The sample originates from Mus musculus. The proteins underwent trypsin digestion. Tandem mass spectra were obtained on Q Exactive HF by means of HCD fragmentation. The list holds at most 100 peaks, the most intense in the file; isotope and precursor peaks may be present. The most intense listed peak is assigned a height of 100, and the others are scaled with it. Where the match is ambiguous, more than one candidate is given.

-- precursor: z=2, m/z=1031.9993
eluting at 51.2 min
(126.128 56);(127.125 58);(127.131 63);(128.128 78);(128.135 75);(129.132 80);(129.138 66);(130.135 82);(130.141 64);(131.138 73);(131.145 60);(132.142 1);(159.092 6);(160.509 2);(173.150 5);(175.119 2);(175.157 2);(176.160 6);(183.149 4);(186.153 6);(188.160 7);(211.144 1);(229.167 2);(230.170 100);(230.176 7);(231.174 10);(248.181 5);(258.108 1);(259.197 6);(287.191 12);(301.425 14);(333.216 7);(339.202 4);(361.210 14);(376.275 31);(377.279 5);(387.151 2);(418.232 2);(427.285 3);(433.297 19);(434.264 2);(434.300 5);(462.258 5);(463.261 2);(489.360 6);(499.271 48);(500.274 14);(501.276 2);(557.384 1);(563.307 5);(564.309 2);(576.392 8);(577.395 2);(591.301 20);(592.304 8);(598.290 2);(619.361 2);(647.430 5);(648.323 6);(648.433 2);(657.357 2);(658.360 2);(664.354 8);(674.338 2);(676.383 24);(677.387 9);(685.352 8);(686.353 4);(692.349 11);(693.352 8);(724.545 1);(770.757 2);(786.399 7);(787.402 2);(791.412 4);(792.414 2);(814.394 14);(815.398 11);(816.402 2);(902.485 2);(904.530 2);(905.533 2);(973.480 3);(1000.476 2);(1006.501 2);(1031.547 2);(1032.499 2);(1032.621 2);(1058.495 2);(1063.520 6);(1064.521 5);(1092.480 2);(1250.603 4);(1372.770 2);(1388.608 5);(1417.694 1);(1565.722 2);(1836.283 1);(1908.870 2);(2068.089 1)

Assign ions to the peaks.
376.275: y1 +K[TMT6plex] | 433.297: y2 +G | 619.361: y4 +GE | 676.383: y5 +G | 791.412: y6 +D | 1006.501: y8 +SQ | 1063.520: y9 +G | 287.191: b1 +[TMT6plex]-G | 499.271: b3 +PD | 685.352: b4 +W | 814.394: b5 +E | 1000.476: b6 +W | 259.197: a1 | 657.357: a4 | 786.399: a5 | 159.092: imm(W) | 230.170: whole tag | 126.128: reporter | 127.125: reporter | 127.131: reporter | 128.128: reporter | 128.135: reporter | 129.132: reporter | 129.138: reporter | 130.135: reporter | 130.141: reporter | 131.138: reporter | 131.145: reporter | 132.142: reporter 13C | 231.174: whole tag 13C | 377.279: y1 13C | 434.300: y2 13C | 500.274: b3 13C | 501.276: b3 13C2 | 677.387: y5 13C | 686.353: b4 13C | 787.402: a5 13C | 792.414: y6 13C | 815.398: b5 13C | 816.402: b5 13C2 | 1064.521: y9 13C

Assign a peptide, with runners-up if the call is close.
{"[TMT6plex]-GPDWEWGSQDGGEGK[TMT6plex]": "confident, 99%"}

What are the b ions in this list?
b1, b3, b4, b5 and b6.